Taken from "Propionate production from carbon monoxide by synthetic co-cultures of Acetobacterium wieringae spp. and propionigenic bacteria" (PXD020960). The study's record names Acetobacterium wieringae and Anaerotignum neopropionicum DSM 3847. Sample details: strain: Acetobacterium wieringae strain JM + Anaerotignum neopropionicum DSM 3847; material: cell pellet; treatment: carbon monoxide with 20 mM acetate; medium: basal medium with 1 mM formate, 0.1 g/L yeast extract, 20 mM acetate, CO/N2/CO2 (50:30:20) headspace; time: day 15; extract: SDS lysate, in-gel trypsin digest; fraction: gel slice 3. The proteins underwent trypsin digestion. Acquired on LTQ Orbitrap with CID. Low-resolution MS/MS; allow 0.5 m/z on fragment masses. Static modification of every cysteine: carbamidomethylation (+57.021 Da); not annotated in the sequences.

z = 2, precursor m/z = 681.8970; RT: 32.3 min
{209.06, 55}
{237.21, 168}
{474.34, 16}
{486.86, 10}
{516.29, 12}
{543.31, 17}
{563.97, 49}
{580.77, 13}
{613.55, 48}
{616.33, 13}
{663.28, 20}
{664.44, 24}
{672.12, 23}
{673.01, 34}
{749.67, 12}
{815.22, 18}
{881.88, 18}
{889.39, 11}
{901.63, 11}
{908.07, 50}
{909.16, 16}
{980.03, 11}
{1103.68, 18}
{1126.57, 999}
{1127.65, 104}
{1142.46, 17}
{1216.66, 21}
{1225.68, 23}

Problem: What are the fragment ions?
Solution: y4 = 474.34; y10 = 1126.57; y10++ = 563.97; y11 +V = 1225.68; y11++ = 613.55; b2 +HV = 237.21; b11 = 1216.66; a2 = 209.06; prec-H2O++ = 673.01; y10 isotope = 1127.65

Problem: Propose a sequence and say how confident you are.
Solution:
- HVPQNAIETLIK (0.90)

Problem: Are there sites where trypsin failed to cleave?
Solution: It has none.

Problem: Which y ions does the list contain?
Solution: y4, y10 and y11.

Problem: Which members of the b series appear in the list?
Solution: b2 and b11.

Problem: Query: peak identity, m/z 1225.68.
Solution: The ion y11 accounts for m/z 1225.68: the last 11 residues (VPQNAIETLIK), charge 1+.